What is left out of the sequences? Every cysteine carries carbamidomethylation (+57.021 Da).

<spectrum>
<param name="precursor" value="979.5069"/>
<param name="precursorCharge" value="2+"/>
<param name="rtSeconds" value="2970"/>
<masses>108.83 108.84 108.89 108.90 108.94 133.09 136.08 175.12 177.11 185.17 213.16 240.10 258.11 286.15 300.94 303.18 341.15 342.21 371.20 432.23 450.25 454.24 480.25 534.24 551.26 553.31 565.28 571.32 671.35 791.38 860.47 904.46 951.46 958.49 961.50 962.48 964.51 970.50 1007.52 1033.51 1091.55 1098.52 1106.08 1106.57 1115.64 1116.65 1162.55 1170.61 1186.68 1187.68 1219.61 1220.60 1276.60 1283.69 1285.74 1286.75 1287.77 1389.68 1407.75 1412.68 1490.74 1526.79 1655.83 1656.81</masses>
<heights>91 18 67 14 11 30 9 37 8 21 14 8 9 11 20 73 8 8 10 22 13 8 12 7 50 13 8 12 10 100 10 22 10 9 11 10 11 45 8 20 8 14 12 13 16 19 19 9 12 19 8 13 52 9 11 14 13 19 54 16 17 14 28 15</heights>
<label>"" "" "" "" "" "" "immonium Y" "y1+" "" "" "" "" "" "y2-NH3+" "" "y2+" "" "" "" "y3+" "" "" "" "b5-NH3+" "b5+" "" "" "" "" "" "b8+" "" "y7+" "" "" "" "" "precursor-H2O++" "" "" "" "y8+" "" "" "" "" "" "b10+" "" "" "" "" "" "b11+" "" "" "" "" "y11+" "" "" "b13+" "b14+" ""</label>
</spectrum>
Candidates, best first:
#1 GSSYRPVIFYLNEEQR | near certain
Mass error: +15.2 ppm
Share of listed intensity explained: 31%
Bond coverage: 8 of 15
Organism: Carnobacterium divergens
Observed mass: 1956.999 Da

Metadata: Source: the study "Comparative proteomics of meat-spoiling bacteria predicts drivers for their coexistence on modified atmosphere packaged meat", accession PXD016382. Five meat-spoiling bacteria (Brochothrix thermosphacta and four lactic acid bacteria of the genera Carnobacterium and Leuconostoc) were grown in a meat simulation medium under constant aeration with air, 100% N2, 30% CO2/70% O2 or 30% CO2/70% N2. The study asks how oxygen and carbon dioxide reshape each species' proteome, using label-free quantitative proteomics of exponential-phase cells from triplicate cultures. The sample: material: bacterial cells; medium: meat simulation medium; time: exponential growth phase. The digesting enzyme was trypsin. The instrument in this experiment was Q Exactive HF-X; ions were fragmented by HCD.